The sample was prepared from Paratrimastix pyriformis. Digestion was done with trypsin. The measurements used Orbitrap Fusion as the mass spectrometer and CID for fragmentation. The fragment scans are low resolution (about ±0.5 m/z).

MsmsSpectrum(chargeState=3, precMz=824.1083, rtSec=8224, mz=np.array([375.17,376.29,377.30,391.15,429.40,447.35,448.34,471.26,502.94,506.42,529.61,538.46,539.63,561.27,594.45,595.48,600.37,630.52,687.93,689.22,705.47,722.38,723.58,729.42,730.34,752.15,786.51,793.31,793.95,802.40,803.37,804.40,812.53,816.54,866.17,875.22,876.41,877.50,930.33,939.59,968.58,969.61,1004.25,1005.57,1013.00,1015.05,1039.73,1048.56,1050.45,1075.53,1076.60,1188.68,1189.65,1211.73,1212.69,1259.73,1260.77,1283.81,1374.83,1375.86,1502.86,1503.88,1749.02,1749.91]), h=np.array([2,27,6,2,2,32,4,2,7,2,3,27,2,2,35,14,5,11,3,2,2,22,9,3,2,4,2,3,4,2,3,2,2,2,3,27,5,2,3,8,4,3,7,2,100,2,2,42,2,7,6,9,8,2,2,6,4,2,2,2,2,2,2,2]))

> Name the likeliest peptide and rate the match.
(tmt)-QLEEM(ox)QALADQFVQFAK(tmt) (99%)

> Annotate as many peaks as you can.
ion	m/z
y1	376.29
y1 iso1	377.30
y2-18	429.40
y2	447.35
y2 iso1	448.34
b2	471.26
b7^2	538.46
y3	594.45
y3 iso1	595.48
b3	600.37
b9^2	630.52
b10^2	687.93
y4-17	705.47
y4	722.38
y4 iso1	723.58
b4	729.42
b4 iso1	730.34
b11^2	752.15
b12-18^2	816.54
b13-18^2	866.17
b13^2	875.22
y6	968.58
y6 iso1	969.61
b7	1075.53
b7 iso1	1076.60
b8	1188.68
y8	1211.73
y8 iso1	1212.69
b9	1259.73
b9 iso1	1260.77
b10	1374.83

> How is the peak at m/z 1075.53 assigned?
The ion b7 accounts for m/z 1075.53: the first 7 residues (QLEEMQA), charge 1+.

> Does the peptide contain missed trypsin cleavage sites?
No missed cleavages.